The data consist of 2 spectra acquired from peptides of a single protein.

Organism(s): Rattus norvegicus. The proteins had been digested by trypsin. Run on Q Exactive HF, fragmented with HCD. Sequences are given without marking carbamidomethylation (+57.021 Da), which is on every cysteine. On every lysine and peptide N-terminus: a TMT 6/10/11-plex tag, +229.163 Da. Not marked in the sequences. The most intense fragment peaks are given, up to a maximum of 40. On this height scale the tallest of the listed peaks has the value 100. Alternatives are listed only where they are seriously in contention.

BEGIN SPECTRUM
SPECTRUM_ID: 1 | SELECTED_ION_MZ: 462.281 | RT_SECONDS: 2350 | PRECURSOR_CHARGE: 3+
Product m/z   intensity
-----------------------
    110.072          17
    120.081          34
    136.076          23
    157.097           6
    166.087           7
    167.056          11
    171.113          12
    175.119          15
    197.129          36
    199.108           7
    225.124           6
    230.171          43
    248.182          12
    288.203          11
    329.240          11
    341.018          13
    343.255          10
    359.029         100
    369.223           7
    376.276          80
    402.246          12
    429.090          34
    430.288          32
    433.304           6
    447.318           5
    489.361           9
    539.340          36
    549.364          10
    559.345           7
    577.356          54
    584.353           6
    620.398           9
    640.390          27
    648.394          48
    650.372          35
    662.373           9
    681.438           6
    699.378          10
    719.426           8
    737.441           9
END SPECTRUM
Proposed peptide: VTFAPTYK (confident, 99%)
What each peak is: immonium F 120.081, immonium Y 136.076, internal PT-CO 171.113, internal PT 199.108, whole tag 230.171, b1 329.240, y4(2+) 369.223, y1 376.276, b2 430.288, y2 539.340, a3 549.364, b3-H2O 559.345, b3 577.356, a4 620.398, y3 640.390, b4 648.394, y4-H2O 719.426, y4 737.441

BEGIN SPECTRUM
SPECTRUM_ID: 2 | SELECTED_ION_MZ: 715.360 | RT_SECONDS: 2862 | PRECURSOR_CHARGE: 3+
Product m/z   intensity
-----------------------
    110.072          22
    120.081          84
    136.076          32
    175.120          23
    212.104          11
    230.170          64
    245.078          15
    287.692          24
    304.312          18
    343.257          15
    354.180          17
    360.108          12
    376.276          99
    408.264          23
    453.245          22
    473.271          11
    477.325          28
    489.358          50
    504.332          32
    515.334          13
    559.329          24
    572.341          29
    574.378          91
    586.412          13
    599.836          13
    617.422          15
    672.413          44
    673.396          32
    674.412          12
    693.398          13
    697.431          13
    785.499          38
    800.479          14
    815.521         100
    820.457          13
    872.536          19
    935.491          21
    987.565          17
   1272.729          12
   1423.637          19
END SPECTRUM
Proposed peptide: GWVTFDEDEDFPTK (confident, 99%)
What each peak is: immonium F 120.081, whole tag 230.170, y3(2+) 287.692, y1 376.276, b2 473.271, y2 477.325, b3 572.341, y3 574.378, b4 673.396, b5 820.457, b6 935.491, b10 1423.637
Probably mixed in: DTILLSDQTLPTIQK, charge 3, m/z 715.43; its peaks: y2 504.332, b3 559.329, y3 617.422, b4 672.413, b5 785.499, y5 815.521, b6 872.536, b7 987.565

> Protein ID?
Synaptojanin-1 (Synj1, Q62910).